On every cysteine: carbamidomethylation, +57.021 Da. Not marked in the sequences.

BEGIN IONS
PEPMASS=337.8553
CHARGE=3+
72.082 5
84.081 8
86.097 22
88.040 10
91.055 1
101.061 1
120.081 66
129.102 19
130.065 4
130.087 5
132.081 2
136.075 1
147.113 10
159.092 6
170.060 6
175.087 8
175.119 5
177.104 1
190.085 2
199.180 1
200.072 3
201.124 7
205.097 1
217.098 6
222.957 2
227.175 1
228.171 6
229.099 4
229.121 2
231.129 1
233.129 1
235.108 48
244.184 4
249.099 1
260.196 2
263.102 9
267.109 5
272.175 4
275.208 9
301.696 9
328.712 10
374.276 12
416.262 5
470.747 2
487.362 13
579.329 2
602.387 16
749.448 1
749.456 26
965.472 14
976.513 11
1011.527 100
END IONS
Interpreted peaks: 72.082 -> Imm-V, 84.081 -> Imm-K-NH3, 86.097 -> Imm-L/I, 88.040 -> a1, 120.081 -> Imm-F, 129.102 -> y1-H2O, 130.087 -> y1-NH3, 147.113 -> y1, 228.171 -> int VK, 235.108 -> a2, 244.184 -> y4++, 263.102 -> b2, 275.208 -> y2, 301.696 -> y5++, 374.276 -> y3, 487.362 -> y4, 602.387 -> y5, 749.456 -> y6
Candidate sequences:
1. DFFDIVKK	confident
Elemental formula: C49H74N10O13
Intensity explained: 57%
Observed mass: 1010.544 Da
Residues whose order the peaks leave open: D1-F2

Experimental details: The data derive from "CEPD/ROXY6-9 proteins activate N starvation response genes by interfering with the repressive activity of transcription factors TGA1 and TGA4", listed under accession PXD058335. Organism: Arabidopsis thaliana. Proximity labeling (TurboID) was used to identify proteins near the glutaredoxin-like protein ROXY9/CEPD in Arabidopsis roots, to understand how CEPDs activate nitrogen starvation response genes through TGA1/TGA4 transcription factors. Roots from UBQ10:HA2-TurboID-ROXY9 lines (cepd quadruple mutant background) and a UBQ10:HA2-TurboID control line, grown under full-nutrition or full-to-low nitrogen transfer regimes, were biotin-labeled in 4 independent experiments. Experimental condition: strain: Col-0; material: root; treatment: biotin 150 µM, 1 h; extract: streptavidin pull-down of biotinylated proteins. For digestion, trypsin was used. Instrument used: Q Exactive HF. Multiply charged fragments may be listed at their singly charged m/z, since the data were charge-deconvoluted.